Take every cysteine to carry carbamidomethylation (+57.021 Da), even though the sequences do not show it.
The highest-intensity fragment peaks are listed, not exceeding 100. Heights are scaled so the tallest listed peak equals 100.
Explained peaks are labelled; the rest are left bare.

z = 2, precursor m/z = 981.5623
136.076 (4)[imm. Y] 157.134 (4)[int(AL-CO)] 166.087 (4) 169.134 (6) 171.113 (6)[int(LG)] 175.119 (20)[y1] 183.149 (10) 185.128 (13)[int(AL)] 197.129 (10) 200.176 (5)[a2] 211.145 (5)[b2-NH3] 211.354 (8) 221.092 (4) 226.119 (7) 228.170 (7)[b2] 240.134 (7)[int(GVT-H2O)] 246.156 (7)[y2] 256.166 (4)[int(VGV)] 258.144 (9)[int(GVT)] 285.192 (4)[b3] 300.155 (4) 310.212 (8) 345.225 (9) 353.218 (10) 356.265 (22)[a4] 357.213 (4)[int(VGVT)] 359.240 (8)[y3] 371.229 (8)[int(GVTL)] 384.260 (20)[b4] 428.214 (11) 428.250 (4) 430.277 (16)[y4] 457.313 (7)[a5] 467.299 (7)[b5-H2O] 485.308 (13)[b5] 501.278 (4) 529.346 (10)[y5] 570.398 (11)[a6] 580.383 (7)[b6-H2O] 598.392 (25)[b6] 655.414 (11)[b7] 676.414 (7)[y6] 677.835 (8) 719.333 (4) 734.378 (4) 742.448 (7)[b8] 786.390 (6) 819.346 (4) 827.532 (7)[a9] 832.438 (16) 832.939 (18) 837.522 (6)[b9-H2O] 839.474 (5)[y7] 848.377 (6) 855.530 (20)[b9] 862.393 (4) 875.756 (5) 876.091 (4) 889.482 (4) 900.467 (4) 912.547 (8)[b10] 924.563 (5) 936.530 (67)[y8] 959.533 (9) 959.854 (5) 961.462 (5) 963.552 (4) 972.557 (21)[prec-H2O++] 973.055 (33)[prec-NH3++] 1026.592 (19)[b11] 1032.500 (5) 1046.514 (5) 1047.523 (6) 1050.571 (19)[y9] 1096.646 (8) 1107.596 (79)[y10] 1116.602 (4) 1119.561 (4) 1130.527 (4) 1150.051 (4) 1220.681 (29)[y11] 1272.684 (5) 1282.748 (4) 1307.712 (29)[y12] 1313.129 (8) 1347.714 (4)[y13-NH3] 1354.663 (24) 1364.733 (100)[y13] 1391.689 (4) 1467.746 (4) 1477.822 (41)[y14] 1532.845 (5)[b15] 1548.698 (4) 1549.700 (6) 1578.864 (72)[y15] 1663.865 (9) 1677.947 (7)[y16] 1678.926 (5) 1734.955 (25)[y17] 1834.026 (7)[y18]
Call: KVGVTLGSLGNPYFVALAR
Estimated confidence: secure, 99%
Formula: C91H148N24O24; Precursor mass error: +0.1 ppm; Share of listed intensity explained: 73%; Backbone bonds with an ion: 18 of 18; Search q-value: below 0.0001; Species: Cupriavidus necator; Residues the ladder does not order: none

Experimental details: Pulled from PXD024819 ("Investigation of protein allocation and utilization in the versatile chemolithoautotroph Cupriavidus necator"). Organism(s): Cupriavidus necator H16. Sample conditions: strain: H16 (DSM 428); genome: GCA_000009285.2; material: whole cells; setting: chemostat steady state; medium: minimal medium, ammonium limitation (fructose carbon source); dilution rate: 0.20 per hour. Protein digestion was performed with trypsin. Peptides were fragmented with HCD and the spectra were recorded on Q Exactive HF.